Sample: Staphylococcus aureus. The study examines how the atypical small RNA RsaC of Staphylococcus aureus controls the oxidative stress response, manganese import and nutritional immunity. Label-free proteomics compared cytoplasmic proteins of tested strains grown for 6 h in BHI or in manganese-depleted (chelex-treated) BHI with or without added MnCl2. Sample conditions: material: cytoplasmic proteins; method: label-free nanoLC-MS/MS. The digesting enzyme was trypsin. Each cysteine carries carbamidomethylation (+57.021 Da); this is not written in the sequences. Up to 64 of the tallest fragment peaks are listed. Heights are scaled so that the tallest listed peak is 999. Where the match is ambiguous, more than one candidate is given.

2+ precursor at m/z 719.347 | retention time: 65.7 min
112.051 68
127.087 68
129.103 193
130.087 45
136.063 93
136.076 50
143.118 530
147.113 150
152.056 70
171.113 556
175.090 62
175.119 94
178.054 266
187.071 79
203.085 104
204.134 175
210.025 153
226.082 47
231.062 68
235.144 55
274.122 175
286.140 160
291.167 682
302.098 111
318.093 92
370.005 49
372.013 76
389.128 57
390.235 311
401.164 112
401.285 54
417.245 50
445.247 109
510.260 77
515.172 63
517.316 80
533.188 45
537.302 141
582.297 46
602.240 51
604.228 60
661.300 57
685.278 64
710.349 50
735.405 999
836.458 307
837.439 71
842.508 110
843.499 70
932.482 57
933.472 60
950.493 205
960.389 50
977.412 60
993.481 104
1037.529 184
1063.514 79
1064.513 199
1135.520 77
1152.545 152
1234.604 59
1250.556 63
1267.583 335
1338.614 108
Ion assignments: {"y1 +K": 147.113, "y2 +G": 204.134, "y3 +S": 291.167, "y4 +V": 390.235, "y5 +F": 537.302, "y7 +PT": 735.405, "y8 +T": 836.458, "y9 +N": 950.493, "y10 +S": 1037.529, "y11 +D": 1152.545, "y12 +D": 1267.583, "y13 +A": 1338.614, "b2 +VA": 171.113, "b3 +D": 286.140, "b4 +D": 401.164, "b6 +SN": 602.240, "y1-H2O": 129.103, "y1-NH3": 130.087, "y9-H2O": 932.482, "y9-NH3": 933.472, "y10-H2O^2+": 510.260, "y11-NH3": 1135.520, "y12-NH3": 1250.556, "y13-NH3^2+": 661.300, "b7-H2O": 685.278, "a2": 143.118, "prec-H2O^2+": 710.349, "int(AD)": 187.071, "int(DD)": 231.062, "int(ADD)": 302.098, "int(DDS)": 318.093, "int(ADDS)": 389.128, "int(PTFV)": 445.247}
Best candidate: VADDSNTPTFVSGK - confident, 99%
Theoretical neutral mass: 1436.6783 Da; Bond coverage: 12 of 13